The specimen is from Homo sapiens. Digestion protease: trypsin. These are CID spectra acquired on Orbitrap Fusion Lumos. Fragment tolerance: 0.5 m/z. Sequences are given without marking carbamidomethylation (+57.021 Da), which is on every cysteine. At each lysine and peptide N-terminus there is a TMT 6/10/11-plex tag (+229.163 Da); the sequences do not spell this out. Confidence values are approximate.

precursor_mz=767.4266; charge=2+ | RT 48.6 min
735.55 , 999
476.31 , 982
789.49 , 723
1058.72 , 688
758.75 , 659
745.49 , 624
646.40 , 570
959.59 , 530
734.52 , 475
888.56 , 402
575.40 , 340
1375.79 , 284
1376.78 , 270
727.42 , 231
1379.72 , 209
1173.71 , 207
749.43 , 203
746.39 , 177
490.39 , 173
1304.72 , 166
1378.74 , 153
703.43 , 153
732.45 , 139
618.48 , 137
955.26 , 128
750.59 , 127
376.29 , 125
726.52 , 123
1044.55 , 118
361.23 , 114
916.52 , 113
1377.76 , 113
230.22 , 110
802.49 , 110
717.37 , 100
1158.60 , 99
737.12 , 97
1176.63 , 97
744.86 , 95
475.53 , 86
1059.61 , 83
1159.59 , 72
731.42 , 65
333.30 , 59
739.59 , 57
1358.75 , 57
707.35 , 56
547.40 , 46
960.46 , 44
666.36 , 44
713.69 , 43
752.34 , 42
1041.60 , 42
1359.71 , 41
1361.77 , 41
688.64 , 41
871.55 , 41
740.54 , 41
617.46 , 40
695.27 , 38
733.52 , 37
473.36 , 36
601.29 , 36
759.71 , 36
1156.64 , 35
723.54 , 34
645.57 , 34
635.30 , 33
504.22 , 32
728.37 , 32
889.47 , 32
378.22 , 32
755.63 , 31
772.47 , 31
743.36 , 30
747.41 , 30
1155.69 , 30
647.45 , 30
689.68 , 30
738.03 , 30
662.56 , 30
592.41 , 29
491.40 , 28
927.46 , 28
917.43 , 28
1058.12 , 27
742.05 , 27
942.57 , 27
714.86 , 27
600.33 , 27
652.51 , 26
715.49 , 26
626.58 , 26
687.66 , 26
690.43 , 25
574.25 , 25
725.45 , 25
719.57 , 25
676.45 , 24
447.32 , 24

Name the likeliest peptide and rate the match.
MDVAVGNQNK (confidence 0.99)

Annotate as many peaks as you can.
b(2) (476.31); y(5) (789.49); y(8) (1058.72); precursor-H2O²⁺ (758.75); b(5) (745.49); b(4) (646.40); y(7) (959.59); y(6) (888.56); b(3) (575.40); b(5)-H2O (727.42); y(9) (1173.71); b(5) 13C (746.39); y(2) (490.39); y(4) (732.45); y(3) (618.48); y(1) (376.29); b(8) (1044.55); b(1) (361.23); b(7) (916.52); b(6) (802.49); b(9) (1158.60); y(8) 13C (1059.61); b(9) 13C (1159.59); a(1) (333.30); a(3) (547.40); y(7) 13C (960.46); y(8)-NH3 (1041.60); y(6)-NH3 (871.55); y(4) 13C (733.52); y(2)-NH3 (473.36); y(9)-NH3 (1156.64); b(5)-H2O 13C (728.37); y(6) 13C (889.47); y(5)-NH3 (772.47); y(9)-H2O (1155.69); b(4) 13C (647.45); y(2) 13C (491.40); b(7) 13C (917.43); y(7)-NH3 (942.57); y(4)-NH3 (715.49)

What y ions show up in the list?
y1, y2, y3, y4, y5, y6, y7, y8 and y9.